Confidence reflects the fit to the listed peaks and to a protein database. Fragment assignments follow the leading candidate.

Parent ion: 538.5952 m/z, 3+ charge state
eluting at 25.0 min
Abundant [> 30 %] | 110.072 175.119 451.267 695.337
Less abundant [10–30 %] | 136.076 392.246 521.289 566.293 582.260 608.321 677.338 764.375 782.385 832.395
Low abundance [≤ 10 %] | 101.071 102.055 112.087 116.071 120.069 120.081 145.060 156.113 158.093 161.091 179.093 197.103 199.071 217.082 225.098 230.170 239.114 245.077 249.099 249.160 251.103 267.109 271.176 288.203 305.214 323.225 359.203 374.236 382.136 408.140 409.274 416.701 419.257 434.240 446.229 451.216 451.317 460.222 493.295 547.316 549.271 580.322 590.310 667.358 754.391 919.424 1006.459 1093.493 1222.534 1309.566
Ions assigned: y1 at 175.12, y2 at 288.20, y3 at 451.27, y4 at 566.29, y5 at 695.34, y6 at 832.40, y6²⁺ at 416.70, y7 at 919.42, y8 at 1006.46, y9 at 1093.49, y10 at 1222.53, b1 at 392.25, b2 at 521.29, b3 at 608.32, b5 at 782.39, b6²⁺ at 460.22, b8²⁺ at 582.26, y1-NH3 at 158.09, y2-NH3 at 271.18, y3-NH3 at 434.24, y4-NH3 at 549.27, b3-H2O at 590.31, b4-H2O at 677.34, b5-H2O at 764.38, b6-H2O²⁺ at 451.22, a2 at 493.30, a3 at 580.32, a5 at 754.39, int SH-CO at 197.10, int ES-H2O at 199.07, int ES at 217.08, int SH at 225.10, int HE-CO at 239.11, int ED at 245.08, int HE-H2O at 249.10, int HE at 267.11, int HED at 382.14, int EDY at 408.14, Imm-E at 102.06, Imm-H at 110.07, Imm-R-NH3 at 112.09, Imm-Y at 136.08, whole tag at 305.21
Rank 1: (tmtpro)-SESSSHEDYIR
P(correct): 0.99
Mods: a TMTpro tag on the N-terminus
Formula: C61[13C]7H105N17[15N]2O26
Theoretical neutral mass: 1612.7654 Da
Precursor mass error: -1.0 ppm
Intensity explained: 87%
Bond coverage: 10 of 10
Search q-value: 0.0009
Source protein: Biliverdin reductase A (BLVRA, P53004)
Position in protein: 75-85
Species: Homo sapiens
Termini: one end was not made by the enzyme
Residues the ladder does not order: none

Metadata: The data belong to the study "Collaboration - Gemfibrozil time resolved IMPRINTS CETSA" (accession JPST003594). Source organism: Homo sapiens. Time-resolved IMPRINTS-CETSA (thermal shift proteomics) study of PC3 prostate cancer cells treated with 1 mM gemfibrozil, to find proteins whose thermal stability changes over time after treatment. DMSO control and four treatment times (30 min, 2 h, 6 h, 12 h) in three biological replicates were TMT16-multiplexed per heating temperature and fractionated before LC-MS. PC3 cells treated with gemfibrozil or DMSO, heat-challenged at several temperatures, soluble proteins digested, TMT16 labelled and pooled per temperature, fractionated offline, analysed on a Q Exactive. The sample: strain: PC3; fraction: 17. Digestion: trypsin. Acquired on Q Exactive with HCD.